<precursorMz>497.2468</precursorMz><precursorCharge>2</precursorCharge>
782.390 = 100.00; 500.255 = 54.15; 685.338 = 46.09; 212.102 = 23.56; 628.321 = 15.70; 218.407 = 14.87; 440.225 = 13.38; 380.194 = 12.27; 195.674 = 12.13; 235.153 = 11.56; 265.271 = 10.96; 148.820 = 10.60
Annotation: {"782.390": "y10", "500.255": "y6", "685.338": "y9", "212.102": "b3", "628.321": "y8", "440.225": "y11(2+)", "380.194": "internal PPGGA"}
Candidates:
1. GGPPGGAPGGGGR: very likely
Theoretical neutral mass: 992.4788 Da
Share of listed intensity explained: 82%
Backbone bonds with an ion: 5 of 12
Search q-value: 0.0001
Observed mass: 992.479 Da
Specificity: one end was not made by the enzyme

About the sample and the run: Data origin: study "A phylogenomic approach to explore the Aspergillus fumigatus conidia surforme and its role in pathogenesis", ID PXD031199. The sample: material: conidial surface peptides (trypsin shaving); medium: potato dextrose agar. The proteins were cleaved with trypsin. The instrument in this experiment was Q Exactive HF.